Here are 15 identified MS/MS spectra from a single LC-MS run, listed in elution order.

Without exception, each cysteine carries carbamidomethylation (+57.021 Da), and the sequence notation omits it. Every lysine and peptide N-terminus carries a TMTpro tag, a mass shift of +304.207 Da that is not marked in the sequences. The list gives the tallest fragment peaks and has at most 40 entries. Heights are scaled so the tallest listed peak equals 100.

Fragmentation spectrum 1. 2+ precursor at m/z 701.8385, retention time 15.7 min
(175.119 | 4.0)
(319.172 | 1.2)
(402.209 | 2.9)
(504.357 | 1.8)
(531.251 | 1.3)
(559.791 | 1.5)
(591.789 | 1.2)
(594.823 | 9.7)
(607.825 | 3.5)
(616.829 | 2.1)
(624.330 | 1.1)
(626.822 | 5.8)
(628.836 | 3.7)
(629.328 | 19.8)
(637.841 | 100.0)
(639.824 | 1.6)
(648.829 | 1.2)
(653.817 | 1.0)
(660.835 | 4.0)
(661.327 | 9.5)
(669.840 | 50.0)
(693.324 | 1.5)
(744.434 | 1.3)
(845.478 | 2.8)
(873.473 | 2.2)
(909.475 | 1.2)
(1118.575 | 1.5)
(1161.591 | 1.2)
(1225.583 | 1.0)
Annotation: y(1) +R 175.12, y(3) +GS 319.17, y(4)-CH4SO 402.21, y(5)-CH4SO 531.25, b(4)-CH4SO 744.43, b(5)-CH4SO 873.47, a(2) 504.36, precursor-CH4SO++ 669.84, precursor-NH3++ 693.32
First choice: ARM[+15.9949]EEM[+15.9949]GSR
ID confidence: 0.90
Could also be: none
PTMs: oxidation on M3 and oxidation on M6
Molecular formula: C48[13C]7H96N16[15N]2O20S2
Protein match: Apolipoprotein E (APOE, P02649)

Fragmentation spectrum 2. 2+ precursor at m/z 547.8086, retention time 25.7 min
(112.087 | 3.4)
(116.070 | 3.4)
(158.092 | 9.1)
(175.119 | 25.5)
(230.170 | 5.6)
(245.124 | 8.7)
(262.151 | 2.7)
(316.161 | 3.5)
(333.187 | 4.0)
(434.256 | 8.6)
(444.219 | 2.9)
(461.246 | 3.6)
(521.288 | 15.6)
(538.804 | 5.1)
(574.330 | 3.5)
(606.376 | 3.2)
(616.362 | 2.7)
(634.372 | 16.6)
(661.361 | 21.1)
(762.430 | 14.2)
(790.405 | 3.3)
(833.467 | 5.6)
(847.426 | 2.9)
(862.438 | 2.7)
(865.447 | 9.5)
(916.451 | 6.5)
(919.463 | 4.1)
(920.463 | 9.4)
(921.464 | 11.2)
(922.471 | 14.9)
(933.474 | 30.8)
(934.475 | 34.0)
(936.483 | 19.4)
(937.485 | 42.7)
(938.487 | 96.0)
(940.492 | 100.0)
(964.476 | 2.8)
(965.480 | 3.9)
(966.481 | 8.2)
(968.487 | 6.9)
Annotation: y(1) +R 175.12, y(2) +S 262.15, y(3) +A 333.19, y(4) +Q 461.25, y(5) +I 574.33, y(6) +S 661.36, b(1) +E 434.26, b(2) +S 521.29, b(3) +I 634.37, b(4) +Q 762.43, b(5) +A 833.47, y(1)-NH3 158.09, y(2)-NH3 245.12, y(3)-NH3 316.16, y(4)-NH3 444.22, b(3)-H2O 616.36, a(3) 606.38, precursor-H2O++ 538.80, imm. R-NH3 112.09
First choice: ESIQASR
ID confidence: 0.98
Could also be: none
PTMs: only the fixed ones
Molecular formula: C39[13C]7H80N12[15N]2O16

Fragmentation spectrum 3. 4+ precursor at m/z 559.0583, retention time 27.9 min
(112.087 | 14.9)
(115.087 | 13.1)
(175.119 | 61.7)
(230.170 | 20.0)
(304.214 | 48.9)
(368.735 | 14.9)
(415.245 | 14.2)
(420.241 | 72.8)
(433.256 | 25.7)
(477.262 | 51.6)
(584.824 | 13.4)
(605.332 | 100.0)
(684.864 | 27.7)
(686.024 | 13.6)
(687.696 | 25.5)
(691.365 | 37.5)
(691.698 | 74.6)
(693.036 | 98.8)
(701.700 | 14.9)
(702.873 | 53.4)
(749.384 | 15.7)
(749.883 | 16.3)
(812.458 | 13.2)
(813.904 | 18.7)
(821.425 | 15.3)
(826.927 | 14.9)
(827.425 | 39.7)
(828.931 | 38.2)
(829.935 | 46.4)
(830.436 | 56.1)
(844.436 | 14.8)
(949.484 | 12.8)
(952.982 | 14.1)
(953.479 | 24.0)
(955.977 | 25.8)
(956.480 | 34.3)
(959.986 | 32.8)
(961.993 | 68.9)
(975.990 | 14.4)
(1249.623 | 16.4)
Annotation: y(1) +R 175.12, y(2)++ +K 304.21, y(3)++ +E 368.74, y(4)++ +E 433.26, y(9)++ 702.87, y(13)+++ 605.33, b(1) +D 420.24, b(2) +G 477.26, b(5)++ +PVR 415.25, b(8)++ +PQN 584.82, b(10)++ +AE 684.86, b(11)++ +E 749.38, b(12)++ +E 813.90, b(5)-NH3 812.46, imm. R-NH3 112.09, b(11)++ 13C 749.88
First choice: DGPVRPQNAEEEKR
ID confidence: 0.99
Could also be: none
PTMs: only the fixed ones
Molecular formula: C82[13C]14H159N25[15N]4O31
Protein match: Zinc transporter SLC39A7 (SLC39A7, Q92504)

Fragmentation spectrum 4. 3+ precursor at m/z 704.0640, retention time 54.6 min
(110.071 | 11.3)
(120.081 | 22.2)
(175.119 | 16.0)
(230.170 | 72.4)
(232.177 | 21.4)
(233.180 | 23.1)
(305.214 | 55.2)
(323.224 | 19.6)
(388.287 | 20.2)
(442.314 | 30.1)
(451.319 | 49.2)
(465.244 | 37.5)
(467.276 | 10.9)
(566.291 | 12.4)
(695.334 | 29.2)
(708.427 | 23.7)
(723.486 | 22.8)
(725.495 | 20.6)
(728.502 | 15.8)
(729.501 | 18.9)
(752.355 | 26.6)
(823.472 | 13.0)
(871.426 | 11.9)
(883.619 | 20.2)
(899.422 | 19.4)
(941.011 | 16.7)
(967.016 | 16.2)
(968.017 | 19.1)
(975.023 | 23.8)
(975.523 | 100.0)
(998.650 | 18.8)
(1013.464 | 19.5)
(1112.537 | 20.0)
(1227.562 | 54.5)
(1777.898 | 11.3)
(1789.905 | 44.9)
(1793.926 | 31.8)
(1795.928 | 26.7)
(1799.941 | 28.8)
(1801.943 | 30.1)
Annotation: y(1) +K 451.32, y(2) +K 883.62, y(2)++ 442.31, y(3) +D 998.65, y(7)++ 708.43, y(9)++ +TE 823.47, b(1) +C 465.24, b(2) +T 566.29, b(3) +E 695.33, b(4) +G 752.36, b(5) +F 899.42, b(6) +N 1013.46, b(7) +V 1112.54, b(8) +D 1227.56, a(5) 871.43, imm. F 120.08, cleaved tag 305.21
First choice: CTEGFNVDKK
ID confidence: 0.99
Could also be: none
PTMs: only the fixed ones
Molecular formula: C74[13C]21H155N17[15N]6O27S
Protein match: Vitronectin (VTN, P04004)

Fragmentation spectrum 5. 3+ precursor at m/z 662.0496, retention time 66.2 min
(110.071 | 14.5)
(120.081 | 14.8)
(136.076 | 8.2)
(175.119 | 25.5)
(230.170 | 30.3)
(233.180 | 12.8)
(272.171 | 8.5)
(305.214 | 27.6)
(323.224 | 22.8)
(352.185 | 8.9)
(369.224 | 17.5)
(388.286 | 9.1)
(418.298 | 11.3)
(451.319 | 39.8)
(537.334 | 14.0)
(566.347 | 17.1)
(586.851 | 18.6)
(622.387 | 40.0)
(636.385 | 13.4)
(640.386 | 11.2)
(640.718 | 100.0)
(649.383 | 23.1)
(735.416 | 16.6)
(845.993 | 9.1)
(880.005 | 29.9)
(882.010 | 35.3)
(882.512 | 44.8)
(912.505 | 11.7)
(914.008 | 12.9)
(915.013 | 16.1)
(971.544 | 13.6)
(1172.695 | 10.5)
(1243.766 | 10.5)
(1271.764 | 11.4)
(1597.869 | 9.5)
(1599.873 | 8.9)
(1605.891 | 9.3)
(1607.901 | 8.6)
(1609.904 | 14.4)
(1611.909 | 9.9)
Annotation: y(1) +K 451.32, y(2) +D 566.35, b(1) +L 418.30, b(8) 1172.70, b(8)++ 586.85, b(9) +V 1271.76, b(9)++ 636.39, y(3)-CH4SO 649.38, b(6)-NH3 971.54, a(9) 1243.77, precursor-CH4SO+++ 640.72, cleaved tag 305.21
First choice: LIRDEGLAVM[+15.9949]DK
ID confidence: 0.90
Could also be: none
PTMs: oxidation on M10
Molecular formula: C74[13C]14H152N18[15N]4O26S
Protein match: Aspartyl/asparaginyl beta-hydroxylase (ASPH, Q12797)

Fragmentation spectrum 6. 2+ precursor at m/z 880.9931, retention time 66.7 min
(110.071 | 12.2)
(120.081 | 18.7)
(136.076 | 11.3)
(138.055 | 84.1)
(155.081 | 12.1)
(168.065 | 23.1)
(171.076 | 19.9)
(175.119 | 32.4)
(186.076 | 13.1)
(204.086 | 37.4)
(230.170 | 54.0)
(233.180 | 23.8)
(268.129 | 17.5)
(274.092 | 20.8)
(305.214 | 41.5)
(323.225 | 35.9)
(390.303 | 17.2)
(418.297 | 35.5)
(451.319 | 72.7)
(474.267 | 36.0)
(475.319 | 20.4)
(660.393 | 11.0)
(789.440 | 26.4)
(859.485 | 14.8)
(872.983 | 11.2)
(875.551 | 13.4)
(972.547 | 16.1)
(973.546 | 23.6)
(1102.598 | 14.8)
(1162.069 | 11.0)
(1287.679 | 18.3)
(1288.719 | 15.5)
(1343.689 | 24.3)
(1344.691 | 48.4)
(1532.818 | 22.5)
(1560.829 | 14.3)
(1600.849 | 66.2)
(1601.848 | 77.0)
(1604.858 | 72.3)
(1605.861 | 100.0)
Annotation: y(1) +R 175.12, y(4) +PTT 474.27, y(9) 972.55, y(13) 1343.69, b(1) +L 418.30, b(2) +G 475.32, b(4) +GQ 660.39, b(5) +E 789.44, a(1) 390.30, cleaved tag 305.21
First choice: LGGQEVATLNPTTR
ID confidence: 0.90
Could also be: none
PTMs: only the fixed ones
Molecular formula: C69[13C]7H130N20[15N]2O25
Protein match: Stabilin-1 (STAB1, Q9NY15)

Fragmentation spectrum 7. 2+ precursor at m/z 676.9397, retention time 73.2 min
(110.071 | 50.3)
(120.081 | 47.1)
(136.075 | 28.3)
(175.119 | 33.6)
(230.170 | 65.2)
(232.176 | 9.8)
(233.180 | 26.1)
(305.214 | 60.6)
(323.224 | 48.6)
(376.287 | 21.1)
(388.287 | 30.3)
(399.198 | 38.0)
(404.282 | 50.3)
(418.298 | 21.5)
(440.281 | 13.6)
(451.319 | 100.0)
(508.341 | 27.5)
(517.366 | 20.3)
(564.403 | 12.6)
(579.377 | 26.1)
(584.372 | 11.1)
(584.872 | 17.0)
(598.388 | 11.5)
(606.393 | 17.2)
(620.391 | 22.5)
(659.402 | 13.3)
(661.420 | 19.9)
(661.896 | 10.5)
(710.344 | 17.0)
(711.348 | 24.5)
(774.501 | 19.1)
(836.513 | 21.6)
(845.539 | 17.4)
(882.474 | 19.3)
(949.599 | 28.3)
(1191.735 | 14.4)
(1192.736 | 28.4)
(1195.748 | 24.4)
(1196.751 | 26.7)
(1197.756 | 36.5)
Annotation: y(1) +K 451.32, y(2) +G 508.34, y(3) +A 579.38, y(6) +GSI 836.51, y(7) +L 949.60, b(1) +V 404.28, b(2) +L 517.37, b(4) +GS 661.42, b(5) +I 774.50, b(6) +A 845.54, a(1) 376.29, cleaved tag 305.21
First choice: VLGSIAGK
ID confidence: 0.99
Could also be: none
PTMs: only the fixed ones
Molecular formula: C49[13C]14H111N11[15N]4O16
Protein match: Inositol 1,4,5-trisphosphate-gated calcium channel ITPR1 (ITPR1, Q14643)

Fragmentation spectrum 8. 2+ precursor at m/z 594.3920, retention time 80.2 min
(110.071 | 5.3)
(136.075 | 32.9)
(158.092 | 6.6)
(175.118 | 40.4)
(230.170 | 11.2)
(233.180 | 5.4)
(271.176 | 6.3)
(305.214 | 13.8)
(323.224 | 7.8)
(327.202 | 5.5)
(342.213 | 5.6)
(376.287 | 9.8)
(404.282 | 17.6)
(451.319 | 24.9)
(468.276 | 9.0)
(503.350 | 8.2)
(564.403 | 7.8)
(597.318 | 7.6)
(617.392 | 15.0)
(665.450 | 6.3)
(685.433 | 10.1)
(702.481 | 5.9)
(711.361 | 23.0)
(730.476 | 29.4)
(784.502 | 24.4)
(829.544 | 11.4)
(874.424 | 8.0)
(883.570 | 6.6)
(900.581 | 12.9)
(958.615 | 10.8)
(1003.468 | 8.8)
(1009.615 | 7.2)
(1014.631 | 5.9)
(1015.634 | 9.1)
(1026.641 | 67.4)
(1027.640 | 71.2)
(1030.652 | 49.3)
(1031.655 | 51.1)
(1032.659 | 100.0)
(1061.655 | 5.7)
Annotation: y(1) +R 175.12, y(7) 685.43, y(8) +V 784.50, b(1) +V 404.28, b(2) +V 503.35, b(4) +GG 617.39, b(5) +L 730.48, b(6) +V 829.54, b(7) +A 900.58, y(1)-NH3 158.09, y(2)-NH3 271.18, y(3)-NH3 342.21, a(1) 376.29, a(5) 702.48, int. VGGL 327.20, cleaved tag 305.21
First choice: VVGGLVALR
ID confidence: 0.99
Could also be: none
PTMs: only the fixed ones
Molecular formula: C48[13C]7H99N13[15N]2O13
Protein match: Coagulation factor XII (F12, P00748)

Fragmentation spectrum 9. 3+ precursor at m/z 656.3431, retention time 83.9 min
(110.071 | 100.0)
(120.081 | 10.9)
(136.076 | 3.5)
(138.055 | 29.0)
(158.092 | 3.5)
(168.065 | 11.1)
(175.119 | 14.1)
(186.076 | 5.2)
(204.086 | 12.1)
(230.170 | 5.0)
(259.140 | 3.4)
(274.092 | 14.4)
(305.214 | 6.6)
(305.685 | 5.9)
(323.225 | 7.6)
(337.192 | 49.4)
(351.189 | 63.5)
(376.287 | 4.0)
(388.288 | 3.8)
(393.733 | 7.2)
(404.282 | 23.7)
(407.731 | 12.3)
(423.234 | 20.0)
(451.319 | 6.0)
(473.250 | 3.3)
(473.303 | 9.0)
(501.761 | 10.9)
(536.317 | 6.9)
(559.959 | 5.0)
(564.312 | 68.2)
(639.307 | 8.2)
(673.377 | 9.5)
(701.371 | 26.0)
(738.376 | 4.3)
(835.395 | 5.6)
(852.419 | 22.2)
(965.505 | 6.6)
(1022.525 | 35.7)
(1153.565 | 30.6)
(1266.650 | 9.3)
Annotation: y(1) +R 175.12, y(3) +FT 423.23, y(5) +TD 639.31, y(6) +V 738.38, y(7) +N 852.42, y(8) +I 965.51, y(9) +G 1022.53, y(10) +M 1153.57, y(11) +L 1266.65, b(1) +V 404.28, b(2) +C 564.31, b(3) +H 701.37, b(3)++ 351.19, b(4)++ +L 407.73, b(5)++ +M 473.25, b(6)++ +G 501.76, y(1)-NH3 158.09, y(2)-NH3 259.14, y(7)-NH3 835.40, a(1) 376.29, a(2) 536.32, a(3) 673.38, imm. H 110.07, imm. F 120.08, cleaved tag 305.21
First choice: VCHLMGINVTDFTR
ID confidence: 0.99
Could also be: none
PTMs: only the fixed ones
Molecular formula: C79[13C]7H140N22[15N]2O24S2
Protein match: Myosin-11 (MYH11, P35749)

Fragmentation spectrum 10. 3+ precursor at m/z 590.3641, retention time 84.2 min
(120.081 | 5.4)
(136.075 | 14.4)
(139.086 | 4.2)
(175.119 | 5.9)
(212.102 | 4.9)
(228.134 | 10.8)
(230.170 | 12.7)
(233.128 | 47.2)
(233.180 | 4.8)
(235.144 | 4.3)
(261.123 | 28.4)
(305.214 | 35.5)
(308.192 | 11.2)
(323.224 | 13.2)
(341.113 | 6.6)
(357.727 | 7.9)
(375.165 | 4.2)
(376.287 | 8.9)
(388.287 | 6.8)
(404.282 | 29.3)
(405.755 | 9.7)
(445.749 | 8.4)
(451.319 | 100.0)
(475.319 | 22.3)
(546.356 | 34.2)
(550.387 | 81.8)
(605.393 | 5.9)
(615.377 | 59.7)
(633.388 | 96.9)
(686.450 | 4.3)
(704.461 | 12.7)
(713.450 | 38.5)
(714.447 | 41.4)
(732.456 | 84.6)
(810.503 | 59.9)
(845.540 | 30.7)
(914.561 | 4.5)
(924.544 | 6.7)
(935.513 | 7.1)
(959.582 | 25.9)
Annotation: y(1) +K 451.32, y(2) +V 550.39, y(3) +Y 713.45, y(4) +P 810.50, y(4)++ 405.76, y(5) +N 924.54, b(1) +V 404.28, b(2) +A 475.32, b(3) +A 546.36, b(4) +S 633.39, b(5) +V 732.46, b(6) +L 845.54, b(7) +N 959.58, b(4)-H2O 615.38, b(5)-H2O 714.45, a(1) 376.29, a(4) 605.39, a(5) 704.46, int. NP 212.10, int. LN 228.13, int. PY-CO 233.13, int. PY 261.12, int. NPY 375.17, imm. Y 136.08, cleaved tag 305.21
First choice: VAASVLNPYVK
ID confidence: 0.99
Could also be: none
PTMs: only the fixed ones
Molecular formula: C70[13C]14H139N15[15N]4O21
Protein match: ATP synthase peripheral stalk subunit OSCP, mitochondrial (ATP5PO, P48047)

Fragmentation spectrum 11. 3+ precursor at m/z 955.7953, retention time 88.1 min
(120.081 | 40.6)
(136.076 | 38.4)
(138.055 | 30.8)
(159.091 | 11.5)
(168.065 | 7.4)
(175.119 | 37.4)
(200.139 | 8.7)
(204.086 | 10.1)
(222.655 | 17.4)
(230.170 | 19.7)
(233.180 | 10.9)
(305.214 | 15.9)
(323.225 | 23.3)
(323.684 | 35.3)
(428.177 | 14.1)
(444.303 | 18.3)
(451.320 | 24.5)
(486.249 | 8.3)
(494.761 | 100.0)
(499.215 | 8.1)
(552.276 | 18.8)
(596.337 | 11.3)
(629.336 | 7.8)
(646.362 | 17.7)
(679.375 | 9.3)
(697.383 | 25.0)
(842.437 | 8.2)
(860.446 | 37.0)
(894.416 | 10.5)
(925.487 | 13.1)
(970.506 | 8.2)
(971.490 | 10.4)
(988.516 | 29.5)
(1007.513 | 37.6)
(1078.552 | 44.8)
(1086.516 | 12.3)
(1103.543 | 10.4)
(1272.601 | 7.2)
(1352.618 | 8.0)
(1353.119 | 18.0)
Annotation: y(1) +R 175.12, y(3) +IR 444.30, y(3)++ 222.66, y(5) +SD 646.36, y(5)++ 323.68, y(8) +NLD 988.52, y(8)++ 494.76, y(9) +D 1103.54, y(9)++ 552.28, y(15)++ 894.42, b(3) +GSF 596.34, b(4) +T 697.38, b(5) +Y 860.45, b(6) +F 1007.51, b(7) +A 1078.55, y(5)-NH3 629.34, y(8)-H2O 970.51, y(8)-NH3 971.49, y(8)-NH3++ 486.25, y(9)-NH3 1086.52, y(10)-NH3 1272.60, b(4)-H2O 679.38, b(5)-H2O 842.44, int. PSNE 428.18, int. SFTY 499.22, imm. F 120.08, imm. Y 136.08, imm. W 159.09, cleaved tag 305.21
First choice: GSFTYFAPSNEAWDNLDSDIRR
ID confidence: 0.90
Could also be: none
PTMs: only the fixed ones
Molecular formula: C121[13C]7H186N32[15N]2O41
Protein match: Periostin (POSTN, Q15063)

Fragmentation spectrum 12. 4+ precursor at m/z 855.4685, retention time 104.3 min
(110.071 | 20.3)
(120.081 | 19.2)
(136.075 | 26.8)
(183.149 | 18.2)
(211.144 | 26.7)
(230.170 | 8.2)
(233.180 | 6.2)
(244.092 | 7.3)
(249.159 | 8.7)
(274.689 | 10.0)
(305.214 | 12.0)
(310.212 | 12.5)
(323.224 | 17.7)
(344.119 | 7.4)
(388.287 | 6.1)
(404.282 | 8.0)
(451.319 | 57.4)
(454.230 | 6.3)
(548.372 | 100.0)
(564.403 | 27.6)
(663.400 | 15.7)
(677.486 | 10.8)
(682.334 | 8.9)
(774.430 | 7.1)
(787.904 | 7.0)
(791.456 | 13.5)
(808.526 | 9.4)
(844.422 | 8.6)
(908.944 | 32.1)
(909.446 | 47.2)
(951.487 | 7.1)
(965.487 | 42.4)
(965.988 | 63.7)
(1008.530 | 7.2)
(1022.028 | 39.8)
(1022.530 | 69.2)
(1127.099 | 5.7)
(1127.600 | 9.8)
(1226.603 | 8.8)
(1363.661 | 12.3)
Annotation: y(1) +K 451.32, y(2) +P 548.37, y(2)++ 274.69, y(3) +D 663.40, y(4) +Q 791.46, b(1) +V 404.28, b(6) 965.49, b(8) +NF 1226.60, b(9) +H 1363.66, b(9)++ 682.33, b(12)++ +PLN 844.42, b(13)++ +E 908.94, b(15)++ +LI 1022.03, b(17)++ +PL 1127.10, y(4)-NH3 774.43, int. PL-CO 183.15, int. PL 211.14, int. EN 244.09, int. PLV 310.21, int. PLNE 454.23, imm. H 110.07, imm. F 120.08, imm. Y 136.08, cleaved tag 305.21, b(13)++ 13C 909.45, b(15)++ 13C 1022.53, b(17)++ 13C 1127.60
First choice: VVSMDENFHPLNELIPLVYIQDPK
ID confidence: 0.99
Could also be: none
PTMs: only the fixed ones
Molecular formula: C145[13C]14H250N32[15N]4O44S
Protein match: Alpha-2-macroglobulin (A2M, P01023)

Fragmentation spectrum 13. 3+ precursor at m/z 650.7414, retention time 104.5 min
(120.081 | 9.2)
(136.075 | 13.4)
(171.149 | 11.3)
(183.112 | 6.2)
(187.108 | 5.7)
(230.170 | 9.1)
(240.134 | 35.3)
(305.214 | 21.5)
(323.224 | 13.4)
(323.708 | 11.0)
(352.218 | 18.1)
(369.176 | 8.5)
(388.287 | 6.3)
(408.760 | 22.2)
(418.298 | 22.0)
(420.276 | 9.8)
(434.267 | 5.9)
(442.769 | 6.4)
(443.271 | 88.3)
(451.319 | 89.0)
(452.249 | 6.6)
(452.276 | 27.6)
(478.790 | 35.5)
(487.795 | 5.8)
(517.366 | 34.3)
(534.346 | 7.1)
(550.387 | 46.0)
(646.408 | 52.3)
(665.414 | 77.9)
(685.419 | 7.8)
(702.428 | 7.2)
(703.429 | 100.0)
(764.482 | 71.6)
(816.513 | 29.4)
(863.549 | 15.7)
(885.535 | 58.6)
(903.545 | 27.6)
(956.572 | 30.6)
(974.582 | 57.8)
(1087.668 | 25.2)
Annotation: y(1) +K 451.32, y(2) +V 550.39, y(3) +D 665.41, y(4) +V 764.48, y(5) +V 863.55, b(1) +L 418.30, b(2) +V 517.37, b(3) +E 646.41, b(4) +G 703.43, b(5) +L 816.51, b(6) +S 903.55, b(7) +A 974.58, b(8) +L 1087.67, b(4)-H2O 685.42, b(6)-H2O 885.54, b(7)-H2O 956.57, cleaved tag 305.21
First choice: LVEGLSALVVDVK
ID confidence: 0.99
Could also be: none
PTMs: only the fixed ones
Molecular formula: C77[13C]14H158N16[15N]4O25
Protein match: Thymidine phosphorylase (TYMP, P19971)

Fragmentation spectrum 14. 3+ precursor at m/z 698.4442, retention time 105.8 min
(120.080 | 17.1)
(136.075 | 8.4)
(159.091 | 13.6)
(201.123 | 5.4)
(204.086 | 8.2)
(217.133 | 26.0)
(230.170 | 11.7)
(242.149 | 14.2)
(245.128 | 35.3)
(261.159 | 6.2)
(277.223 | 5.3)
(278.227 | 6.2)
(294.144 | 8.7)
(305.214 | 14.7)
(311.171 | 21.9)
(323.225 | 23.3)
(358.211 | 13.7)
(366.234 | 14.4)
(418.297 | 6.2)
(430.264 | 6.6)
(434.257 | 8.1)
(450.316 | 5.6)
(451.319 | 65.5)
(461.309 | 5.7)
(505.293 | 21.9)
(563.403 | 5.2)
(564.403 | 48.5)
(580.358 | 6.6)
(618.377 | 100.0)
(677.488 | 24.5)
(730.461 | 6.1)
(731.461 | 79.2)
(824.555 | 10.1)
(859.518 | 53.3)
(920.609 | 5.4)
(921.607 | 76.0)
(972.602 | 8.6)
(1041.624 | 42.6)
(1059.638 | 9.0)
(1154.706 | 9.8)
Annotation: y(1) +K 451.32, y(2) +L 564.40, y(3) +L 677.49, y(4) +F 824.56, y(5) +P 921.61, y(5)++ 461.31, b(1) +E 434.26, b(2) +A 505.29, b(3) +L 618.38, b(4) +L 731.46, b(5) +Q 859.52, b(6) +I 972.60, b(7) +S 1059.64, b(7)-H2O 1041.62, b(8)-H2O 1154.71, int. IS 201.12, int. PF-CO 217.13, int. LQ 242.15, int. PF 245.13, int. FL 261.16, int. IPF 358.21, imm. F 120.08, cleaved tag 305.21
First choice: EALLQISIPFLLK
ID confidence: 0.99
Could also be: none
PTMs: only the fixed ones
Molecular formula: C88[13C]14H171N17[15N]4O24
Protein match: Protein Niban 2 (NIBAN2, Q96TA1)

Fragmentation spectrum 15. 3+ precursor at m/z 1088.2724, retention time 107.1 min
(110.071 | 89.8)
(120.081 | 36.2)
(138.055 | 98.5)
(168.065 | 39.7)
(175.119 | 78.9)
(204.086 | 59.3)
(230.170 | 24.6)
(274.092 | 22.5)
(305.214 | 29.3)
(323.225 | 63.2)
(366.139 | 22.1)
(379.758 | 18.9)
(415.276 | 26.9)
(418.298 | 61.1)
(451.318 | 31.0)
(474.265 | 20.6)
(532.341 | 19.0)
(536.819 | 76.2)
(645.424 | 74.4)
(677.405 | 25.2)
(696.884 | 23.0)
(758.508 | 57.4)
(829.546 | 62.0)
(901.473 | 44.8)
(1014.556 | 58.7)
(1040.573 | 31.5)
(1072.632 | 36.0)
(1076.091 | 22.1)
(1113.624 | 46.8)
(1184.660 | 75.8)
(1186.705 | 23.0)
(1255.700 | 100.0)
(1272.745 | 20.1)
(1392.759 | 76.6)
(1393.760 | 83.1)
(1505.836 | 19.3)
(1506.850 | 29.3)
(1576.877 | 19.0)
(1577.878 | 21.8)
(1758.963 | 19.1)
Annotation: y(1) +R 175.12, y(4) +AID 474.27, y(8) 901.47, y(9) +I 1014.56, y(10) +V 1113.62, y(11) +A 1184.66, y(12) +A 1255.70, y(13) +H 1392.76, y(13)++ 696.88, y(14) +L 1505.84, y(15) +A 1576.88, b(1) +I 418.30, b(3) +GG 532.34, b(4) +I 645.42, b(5) +L 758.51, b(6) +A 829.55, b(8) +NE 1072.63, b(10) +LS 1272.75, imm. H 110.07, cleaved tag 305.21, y(13) 13C 1393.76, y(14) 13C 1506.85, y(15) 13C 1577.88
First choice: IGGILANELSVDEAALHAAVIAINEAIDR
ID confidence: 0.99
Could also be: none
PTMs: only the fixed ones
Molecular formula: C137[13C]7H241N37[15N]2O46
Protein match: Ras GTPase-activating-like protein IQGAP1 (IQGAP1, P46940)

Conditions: Sample source (organism): Homo sapiens. The protein sample was treated with trypsin for digestion. Mass spectrometer Orbitrap Exploris 480, fragmentation HCD.